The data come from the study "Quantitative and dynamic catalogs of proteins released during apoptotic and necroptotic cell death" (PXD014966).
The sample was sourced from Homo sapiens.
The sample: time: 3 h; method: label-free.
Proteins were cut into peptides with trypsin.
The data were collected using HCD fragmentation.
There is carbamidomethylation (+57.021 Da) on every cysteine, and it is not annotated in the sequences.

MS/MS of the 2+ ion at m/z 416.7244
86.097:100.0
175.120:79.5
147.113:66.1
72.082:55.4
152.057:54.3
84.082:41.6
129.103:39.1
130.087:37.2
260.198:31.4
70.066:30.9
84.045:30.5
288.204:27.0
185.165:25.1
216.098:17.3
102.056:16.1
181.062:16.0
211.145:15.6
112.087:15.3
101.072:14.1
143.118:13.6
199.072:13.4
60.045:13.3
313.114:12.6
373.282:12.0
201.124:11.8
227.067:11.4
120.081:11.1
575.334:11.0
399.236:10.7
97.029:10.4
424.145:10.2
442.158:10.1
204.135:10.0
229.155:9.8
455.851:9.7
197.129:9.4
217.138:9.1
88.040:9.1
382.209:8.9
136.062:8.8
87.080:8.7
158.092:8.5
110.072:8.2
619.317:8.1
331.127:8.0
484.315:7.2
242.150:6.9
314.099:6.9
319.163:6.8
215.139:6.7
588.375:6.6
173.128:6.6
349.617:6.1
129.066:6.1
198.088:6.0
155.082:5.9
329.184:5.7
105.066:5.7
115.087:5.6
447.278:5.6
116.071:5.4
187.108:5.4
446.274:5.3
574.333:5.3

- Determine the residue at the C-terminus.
  Lysine (K).

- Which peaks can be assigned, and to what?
  86.10 immonium L/I | 147.11 y1 | 84.08 immonium K-NH3 | 129.10 y1-H2O | 130.09 y1-NH3 | 260.20 y2 | 84.05 immonium E-H2O | 102.06 a1 | 101.07 immonium Q | 60.05 immonium S | 313.11 int(DSQ-H2O) | 373.28 y3 | 227.07 b2-H2O | 442.16 b4-H2O | 88.04 immonium D | 331.13 int(DSQ) | 484.32 y4-NH3 | 314.10 b3-H2O | 588.38 y5 | 329.18 int(SQI)

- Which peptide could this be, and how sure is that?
  EDSQILK
Match confidence: probable, 95%
Runners-up: none found

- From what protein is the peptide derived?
  Structural maintenance of chromosomes flexible hinge domain-containing protein 1 (SMCHD1, A6NHR9), residues 913 to 919.